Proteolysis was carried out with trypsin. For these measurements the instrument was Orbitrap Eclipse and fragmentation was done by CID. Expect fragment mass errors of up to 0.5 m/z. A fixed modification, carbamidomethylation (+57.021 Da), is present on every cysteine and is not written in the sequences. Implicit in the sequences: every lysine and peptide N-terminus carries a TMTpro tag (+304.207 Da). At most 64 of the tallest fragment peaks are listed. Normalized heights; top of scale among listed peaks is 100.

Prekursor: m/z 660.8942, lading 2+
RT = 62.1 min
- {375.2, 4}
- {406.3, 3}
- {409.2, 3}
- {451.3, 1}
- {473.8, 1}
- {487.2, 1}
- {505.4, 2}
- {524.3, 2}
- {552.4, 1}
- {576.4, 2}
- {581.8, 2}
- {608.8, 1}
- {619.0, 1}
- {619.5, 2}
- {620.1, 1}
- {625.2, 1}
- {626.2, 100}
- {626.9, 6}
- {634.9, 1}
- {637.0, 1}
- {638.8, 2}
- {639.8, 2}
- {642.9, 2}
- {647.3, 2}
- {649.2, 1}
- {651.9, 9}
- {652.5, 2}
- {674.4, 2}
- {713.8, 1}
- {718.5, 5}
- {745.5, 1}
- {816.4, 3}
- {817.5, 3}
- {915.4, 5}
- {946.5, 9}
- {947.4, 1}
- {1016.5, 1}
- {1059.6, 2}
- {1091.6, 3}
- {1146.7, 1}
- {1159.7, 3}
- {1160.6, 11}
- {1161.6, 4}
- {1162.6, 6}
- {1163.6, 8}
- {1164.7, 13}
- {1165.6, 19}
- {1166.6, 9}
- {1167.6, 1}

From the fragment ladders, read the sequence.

Precursor m/z 660.8942, charge 2+, neutral mass 1319.774 Da.

With water plus a proton (19.018) as the starting point, the y ladder from the C-terminus reads:
y? 375.2: +356.2 = a stretch of undetermined residues
y? 816.4: +441.2 = a stretch of undetermined residues
y? 915.4: +99.0 = V
MH+ - last y ion: 405.4 = T with the terminal +304.21

b fragments, read from the N-terminus, starting with one proton (1.007):
b1 406.3: +405.3 = T with the terminal +304.21
b2 505.4: +99.1 = V
b? 718.5: +213.1 = a gap that fits G + R, or N + V (order open)
b? 817.5: +99.0 = V
b? 946.5: +129.0 = E
b? 1059.6: +113.1 = L/I
Subtracting water and the last b ion from MH+: 243.2 = a gap that fits D + Q, or E + N, or G + W, or R + S (order open)

These singly charged ions give only part of the sequence: TV<gap 213.1>VEL<gap 243.2>. L stands for leucine or isoleucine, which have the same mass.

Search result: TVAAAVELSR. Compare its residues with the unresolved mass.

213.1 = AAA (calculated 213.111)
243.2 = SR (calculated 243.133)
The peptide's calculated mass is 1319.773 Da.

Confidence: very strong
Assigned peaks:
- y3, 375.2
- y8, 816.4
- y9, 915.4
- b1, 406.3
- b2, 505.4
- b5, 718.5
- b6, 817.5
- b7, 946.5
- b8, 1059.6
- precursor-18^2, 651.9
- b7+i, 947.4